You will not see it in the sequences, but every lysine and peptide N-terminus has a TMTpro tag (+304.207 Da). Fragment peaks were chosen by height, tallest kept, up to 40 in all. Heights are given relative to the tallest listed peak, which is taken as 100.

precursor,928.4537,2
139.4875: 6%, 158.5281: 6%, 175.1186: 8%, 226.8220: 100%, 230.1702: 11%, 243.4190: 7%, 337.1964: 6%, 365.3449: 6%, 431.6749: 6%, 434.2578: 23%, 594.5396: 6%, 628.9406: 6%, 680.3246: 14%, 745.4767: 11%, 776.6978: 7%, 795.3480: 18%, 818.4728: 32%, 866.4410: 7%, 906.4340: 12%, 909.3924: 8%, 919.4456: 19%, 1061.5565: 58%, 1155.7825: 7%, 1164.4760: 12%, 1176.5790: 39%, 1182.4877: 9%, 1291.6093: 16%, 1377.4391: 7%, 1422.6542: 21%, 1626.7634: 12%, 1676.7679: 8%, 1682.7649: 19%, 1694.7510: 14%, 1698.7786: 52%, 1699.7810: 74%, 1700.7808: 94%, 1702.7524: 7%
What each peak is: 1061.5565 = y10, 1176.5790 = y11, 818.4728 = y8, 434.2578 = b1, 1422.6542 = y13, 919.4456 = p-H2O²⁺, 795.3480 = b4, 1291.6093 = y12, 680.3246 = b3, 1164.4760 = b8-H2O, 1182.4877 = b8, 175.1186 = y1, 909.3924 = b5
Leading candidate: EMDDNEGSLTLATR
Match confidence: secure, 99%
PTMs: only the fixed ones | Explained intensity: 36% | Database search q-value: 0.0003 | Observed mass: 1854.893 Da | Stretches of unproven order: G7-S8, L9-T13

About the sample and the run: The proteins underwent trypsin digestion. The instrument used was Orbitrap Fusion Lumos.